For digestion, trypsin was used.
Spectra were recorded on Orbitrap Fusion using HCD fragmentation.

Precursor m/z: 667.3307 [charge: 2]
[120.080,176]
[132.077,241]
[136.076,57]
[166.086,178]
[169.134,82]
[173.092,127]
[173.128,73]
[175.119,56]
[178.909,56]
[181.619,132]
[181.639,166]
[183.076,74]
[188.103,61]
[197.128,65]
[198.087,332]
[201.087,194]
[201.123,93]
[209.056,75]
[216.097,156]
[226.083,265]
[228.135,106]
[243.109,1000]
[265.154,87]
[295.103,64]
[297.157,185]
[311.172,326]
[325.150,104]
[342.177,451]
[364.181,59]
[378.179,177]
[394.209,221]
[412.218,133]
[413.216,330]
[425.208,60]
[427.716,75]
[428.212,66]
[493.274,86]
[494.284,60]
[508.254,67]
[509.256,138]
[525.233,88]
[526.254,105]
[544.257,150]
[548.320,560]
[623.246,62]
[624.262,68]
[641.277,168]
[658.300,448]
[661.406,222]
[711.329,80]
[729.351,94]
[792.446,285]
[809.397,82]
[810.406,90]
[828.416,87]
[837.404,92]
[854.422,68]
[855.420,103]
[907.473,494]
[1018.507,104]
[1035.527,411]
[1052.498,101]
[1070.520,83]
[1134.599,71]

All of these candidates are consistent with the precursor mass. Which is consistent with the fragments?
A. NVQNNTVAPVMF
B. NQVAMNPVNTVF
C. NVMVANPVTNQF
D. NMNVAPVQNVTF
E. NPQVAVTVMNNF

B.

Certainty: 99%
Assigned peaks: 120.080 [immonium F], 166.086 [y1], 226.083 [b2-NH3], 243.109 [b2], 265.154 [y2], 311.172 [internal NPV], 325.150 [b3-NH3], 342.177 [b3], 412.218 [internal PVNT], 413.216 [b4], 544.257 [b5], 641.277 [b6-NH3], 658.300 [b6], 837.404 [b8-NH3], 854.422 [b8], 1052.498 [b10-NH3]